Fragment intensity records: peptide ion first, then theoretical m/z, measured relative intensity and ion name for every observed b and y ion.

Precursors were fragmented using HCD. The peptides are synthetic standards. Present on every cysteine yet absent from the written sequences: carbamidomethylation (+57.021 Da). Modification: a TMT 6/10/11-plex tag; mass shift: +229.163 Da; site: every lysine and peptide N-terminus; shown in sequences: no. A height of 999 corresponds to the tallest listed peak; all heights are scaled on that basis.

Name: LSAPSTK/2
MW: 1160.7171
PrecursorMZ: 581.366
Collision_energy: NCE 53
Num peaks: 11
343.25 889 b(1)
376.28 350 y(1)
430.29 999 b(2)
477.32 210 y(2)
501.32 210 b(3)
564.36 120 y(3)
598.38 20 b(4)
661.41 330 y(4)
685.41 20 b(5)
732.45 50 y(5)
819.48 20 y(6)

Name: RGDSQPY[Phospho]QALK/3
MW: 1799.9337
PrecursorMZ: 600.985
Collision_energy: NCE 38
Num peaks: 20
245.18 20 y(2)^2
279.66 490 b(3)^2
323.18 190 b(4)^2
376.28 509 y(1)
386.27 30 b(1)
387.21 999 b(5)^2
435.74 240 b(6)^2
489.36 380 y(2)
514.77 350 y(6)^2
557.25 190 b(7)^2
558.32 110 b(3)
560.40 390 y(3)
621.28 180 b(8)^2
645.35 60 b(4)
656.80 80 b(9)^2
688.46 250 y(4)
773.41 260 b(5)
931.49 60 y(5)
1028.54 260 y(6)
1243.63 40 y(8)

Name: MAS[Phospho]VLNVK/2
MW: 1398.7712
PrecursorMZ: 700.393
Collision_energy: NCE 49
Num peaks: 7
361.21 999 b(1)
376.28 779 y(1)
432.25 569 b(2)
475.34 310 y(2)
520.29 70 y(7)^2
589.39 270 y(3)
702.47 170 y(4)

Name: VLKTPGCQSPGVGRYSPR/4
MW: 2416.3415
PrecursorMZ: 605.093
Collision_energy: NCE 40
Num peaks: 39
175.12 528 y(1)
272.17 243 y(2)
329.24 457 b(1)
359.20 128 y(3)
368.20 43 y(6)^2
400.29 500 b(3)^2
417.73 29 y(7)^2
442.32 214 b(2)
446.24 29 y(8)^2
450.82 999 b(4)^2
494.77 300 y(9)^2
499.34 43 b(5)^2
522.27 243 y(4)
527.85 699 b(6)^2
538.29 114 y(10)^2
602.32 100 y(11)^2
607.87 542 b(7)^2
632.70 57 b(14)^3
659.35 114 y(16)^3
671.90 328 b(8)^2
678.37 43 y(5)
682.33 100 y(12)^2
687.06 29 b(15)^3
697.04 271 y(17)^3
710.84 128 y(13)^2
715.42 285 b(9)^2
716.07 29 b(16)^3
735.39 100 y(6)
748.42 200 b(17)^3
759.37 699 y(14)^2
792.45 128 b(11)^2
799.58 43 b(3)
809.89 171 y(15)^2
870.50 29 b(13)^2
891.48 43 y(8)
900.63 43 b(4)
988.53 143 y(9)
1045.06 100 y(17)^2
1517.73 29 y(14)

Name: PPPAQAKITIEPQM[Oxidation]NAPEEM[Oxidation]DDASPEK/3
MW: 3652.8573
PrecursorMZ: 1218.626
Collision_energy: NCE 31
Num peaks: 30
327.22 50 b(1)
376.28 230 y(1)
574.86 100 b(7)^2
602.37 559 y(3)
631.41 160 b(8)^2
681.93 140 b(9)^2
689.40 220 y(4)
720.42 50 b(5)
738.47 280 b(10)^2
746.84 160 y(11)^2
760.44 370 y(5)
791.46 70 b(6)
802.99 999 b(11)^2
851.52 50 b(12)^2
875.47 270 y(6)
915.55 150 b(13)^2
989.07 100 b(14)^2
990.49 110 y(7)
1025.45 190 y(16)^2
1046.09 240 b(15)^2
1081.61 599 b(16)^2
1137.53 60 y(8)
1194.65 60 b(18)^2
1259.17 60 b(19)^2
1261.80 100 b(8)
1362.85 70 b(9)
1475.94 70 b(10)
1492.67 310 y(11)
1526.75 60 b(24)^2
1604.98 280 b(11)

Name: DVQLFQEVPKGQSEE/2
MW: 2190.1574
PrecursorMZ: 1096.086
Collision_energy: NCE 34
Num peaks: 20
345.20 480 b(1)
444.27 300 b(2)
572.32 669 b(3)
685.41 440 b(4)
821.98 140 b(10)^2
832.48 240 b(5)
850.49 60 b(11)^2
906.47 60 y(6)
914.52 90 b(12)^2
958.04 50 b(13)^2
960.54 180 b(6)
1003.53 999 y(7)
1022.56 70 b(14)^2
1089.58 410 b(7)
1102.59 150 y(8)
1188.65 260 b(8)
1231.64 80 y(9)
1359.70 60 y(10)
1506.76 80 y(11)
1619.85 30 y(12)